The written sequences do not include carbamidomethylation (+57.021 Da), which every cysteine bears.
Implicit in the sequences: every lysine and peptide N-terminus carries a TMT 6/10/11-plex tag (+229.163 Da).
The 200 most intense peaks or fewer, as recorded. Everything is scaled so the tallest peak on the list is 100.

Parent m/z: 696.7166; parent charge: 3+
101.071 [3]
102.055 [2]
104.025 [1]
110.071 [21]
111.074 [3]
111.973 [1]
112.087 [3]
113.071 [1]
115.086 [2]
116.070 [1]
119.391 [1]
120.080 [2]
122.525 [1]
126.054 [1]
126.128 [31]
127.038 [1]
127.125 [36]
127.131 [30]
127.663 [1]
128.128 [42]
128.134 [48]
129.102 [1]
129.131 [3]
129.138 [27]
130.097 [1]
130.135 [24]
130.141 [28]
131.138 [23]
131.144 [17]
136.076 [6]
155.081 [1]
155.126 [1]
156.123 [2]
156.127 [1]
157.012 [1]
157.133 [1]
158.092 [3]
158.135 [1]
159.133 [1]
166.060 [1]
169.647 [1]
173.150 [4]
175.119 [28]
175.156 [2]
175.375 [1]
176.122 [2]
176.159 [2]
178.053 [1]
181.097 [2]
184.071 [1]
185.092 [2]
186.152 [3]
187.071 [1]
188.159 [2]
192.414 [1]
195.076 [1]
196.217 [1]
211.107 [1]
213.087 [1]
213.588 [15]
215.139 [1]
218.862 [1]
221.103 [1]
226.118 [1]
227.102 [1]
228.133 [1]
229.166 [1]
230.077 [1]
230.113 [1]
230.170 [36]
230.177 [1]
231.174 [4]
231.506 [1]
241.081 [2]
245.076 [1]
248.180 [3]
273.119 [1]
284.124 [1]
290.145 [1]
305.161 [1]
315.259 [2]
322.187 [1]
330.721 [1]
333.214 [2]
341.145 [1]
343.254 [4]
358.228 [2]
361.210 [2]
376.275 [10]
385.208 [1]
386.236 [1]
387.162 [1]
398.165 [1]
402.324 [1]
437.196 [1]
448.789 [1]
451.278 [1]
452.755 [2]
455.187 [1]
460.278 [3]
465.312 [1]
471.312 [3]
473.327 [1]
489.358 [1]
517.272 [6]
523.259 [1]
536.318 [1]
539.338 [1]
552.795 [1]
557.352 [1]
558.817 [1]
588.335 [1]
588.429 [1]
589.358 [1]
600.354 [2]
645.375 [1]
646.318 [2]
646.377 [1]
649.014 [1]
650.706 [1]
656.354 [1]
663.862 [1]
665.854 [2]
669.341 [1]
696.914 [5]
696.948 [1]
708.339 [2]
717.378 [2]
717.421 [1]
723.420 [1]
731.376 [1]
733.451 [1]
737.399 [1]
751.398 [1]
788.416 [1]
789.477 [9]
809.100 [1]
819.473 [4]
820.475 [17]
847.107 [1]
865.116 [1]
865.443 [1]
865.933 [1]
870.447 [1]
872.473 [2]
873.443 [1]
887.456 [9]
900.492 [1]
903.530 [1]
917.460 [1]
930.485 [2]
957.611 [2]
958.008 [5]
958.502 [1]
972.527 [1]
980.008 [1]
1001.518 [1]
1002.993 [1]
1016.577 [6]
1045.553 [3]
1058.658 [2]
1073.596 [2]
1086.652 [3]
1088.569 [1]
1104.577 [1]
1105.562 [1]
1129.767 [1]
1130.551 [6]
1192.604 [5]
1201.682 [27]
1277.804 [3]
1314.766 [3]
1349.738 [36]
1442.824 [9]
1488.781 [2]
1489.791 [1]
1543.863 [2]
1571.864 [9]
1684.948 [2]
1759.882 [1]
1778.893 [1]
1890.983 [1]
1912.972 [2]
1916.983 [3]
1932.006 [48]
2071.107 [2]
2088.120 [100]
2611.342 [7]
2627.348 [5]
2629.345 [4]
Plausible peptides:
1. LQEKEDLQELNDR (confidence 0.99)
Mods: only the fixed ones | Chemical formula: C83[13C]8H152N22[15N]2O31 | Calculated mass: 2087.1264 Da | Share of listed intensity explained: 62% | Bond coverage: 12 of 12 | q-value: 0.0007 | From protein: Prelamin-A/C (LMNA, P02545) | Position in protein: 29-41 | Protein's organism: Homo sapiens | Neutral mass: 2087.128 Da | Order not shown by the fragments: none
Annotated peaks:
101.07  Imm-Q
102.06  Imm-E
112.09  Imm-R-NH3
126.13  reporter
127.13  reporter
127.13  reporter
128.13  reporter
128.13  reporter
129.13  reporter
129.14  reporter
130.14  reporter
130.14  reporter
131.14  reporter
131.14  reporter
158.09  y1-NH3
175.12  y1
176.12  y1 iso1
230.17  whole tag
231.17  whole tag iso1
273.12  y2-NH3
290.15  y2
315.26  a1
343.25  b1
387.16  y3-NH3
471.31  b2
517.27  y4
600.35  b3
646.32  y5
731.38  internal EKED
873.44  y12++
887.46  y7
957.61  b4
1058.66  a5
1086.65  b5
1201.68  b6
1314.77  b7
1442.82  b8
1488.78  y10
1489.79  y10 iso1
1543.86  a9
1571.86  b9
1684.95  b10
2088.12  precursor

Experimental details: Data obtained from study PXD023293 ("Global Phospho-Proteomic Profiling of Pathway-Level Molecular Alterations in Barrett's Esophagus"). Species sampled: Homo sapiens. Conditions of this sample: material: esophageal biopsy; multiplexed: Barrett's esophagus, paired adjacent normal and non-Barrett's control biopsies. Proteins were proteolysed with trypsin. Instrument: Q Exactive HF-X. Processing: isotope clusters collapsed and converted to charge 1; other peaks left as measured.